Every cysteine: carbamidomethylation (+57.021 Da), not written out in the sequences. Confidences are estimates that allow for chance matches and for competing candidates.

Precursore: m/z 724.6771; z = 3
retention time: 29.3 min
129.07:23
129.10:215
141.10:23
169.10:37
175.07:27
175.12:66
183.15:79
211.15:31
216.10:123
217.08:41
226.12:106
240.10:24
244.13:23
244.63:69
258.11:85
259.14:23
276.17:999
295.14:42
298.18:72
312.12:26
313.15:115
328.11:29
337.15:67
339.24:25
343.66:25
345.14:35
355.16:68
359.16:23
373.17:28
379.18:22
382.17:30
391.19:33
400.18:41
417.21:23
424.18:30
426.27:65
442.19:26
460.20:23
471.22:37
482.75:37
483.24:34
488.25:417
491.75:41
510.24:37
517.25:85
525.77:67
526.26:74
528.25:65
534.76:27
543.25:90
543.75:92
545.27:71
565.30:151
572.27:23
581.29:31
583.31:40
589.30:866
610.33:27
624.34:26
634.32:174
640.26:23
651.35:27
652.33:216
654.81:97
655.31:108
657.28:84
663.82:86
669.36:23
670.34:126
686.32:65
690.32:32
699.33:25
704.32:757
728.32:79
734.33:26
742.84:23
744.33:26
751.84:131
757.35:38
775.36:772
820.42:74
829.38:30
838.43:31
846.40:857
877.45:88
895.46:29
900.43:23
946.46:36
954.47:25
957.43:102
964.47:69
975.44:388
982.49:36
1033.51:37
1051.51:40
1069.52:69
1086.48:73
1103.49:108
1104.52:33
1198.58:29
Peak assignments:
mz,ion
129.07,AG internal
141.10,PA-CO internal
169.10,PA internal
175.07,SS internal
175.12,y(1)
183.15,PL-CO internal
211.15,PL internal
216.10,SQ internal
217.08,a(2)
226.12,PAG internal
240.10,QE-H2O internal
244.13,DK internal
244.63,y(4)(2+)
258.11,QE internal
259.14,y(2)-NH3
276.17,y(2)
298.18,PLS internal
313.15,SPAG internal
339.24,KPL internal
343.66,y(6)-H2O(2+)
345.14,SQE internal
355.16,b(3)-H2O
359.16,AADT internal
373.17,b(3)
379.18,y(7)-H2O(2+)
391.19,y(3)
400.18,QEAA internal
426.27,KPLS internal
471.22,y(4)-NH3
488.25,y(4)
491.75,b(10)(2+)
526.26,b(11)-H2O(2+)
528.25,PAGSSQ internal
543.25,y(10)-H2O(2+)
543.75,y(10)-H2O(2+)+i
565.30,b(5)-H2O
572.27,y(5)-NH3
583.31,b(5)
589.30,y(5)
652.33,b(6)-H2O
654.81,b(13)-H2O(2+)
655.31,b(13)-H2O(2+)+i
663.82,b(13)(2+)
670.34,b(6)
686.32,y(6)-H2O
699.33,b(14)(2+)
704.32,y(6)
742.84,y(15)-H2O(2+)
751.84,y(15)(2+)
757.35,y(7)-H2O
775.36,y(7)
820.42,b(8)-H2O
829.38,y(8)-NH3
838.43,b(8)
846.40,y(8)
877.45,b(9)-H2O
895.46,b(9)
900.43,y(18)(2+)
957.43,y(9)-H2O
964.47,y(19)(2+)
975.44,y(9)
982.49,b(10)
1051.51,b(11)-H2O
1069.52,b(11)
1086.48,y(10)-NH3
1103.49,y(10)
Proposed sequence: Q[+0.9840]DKPLSPAGSSQEAADTPDTR (confident)
Modified residues: deamidation on Q1 | Elemental formula: C88H142N26O38 | Precursor error: +5.4 ppm | Share of listed intensity explained: 84% | Bond coverage: 17 of 20 | Protein: Probable splicing factor YJU2B (YJU2B, P13994) | Location: 357-377 | Species: Homo sapiens | Stretches of unproven order: Q1-D2, P4-L5, P7-A8

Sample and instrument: The origin of the sample is Homo sapiens. The proteins underwent trypsin digestion. Peptide fragmentation: HCD.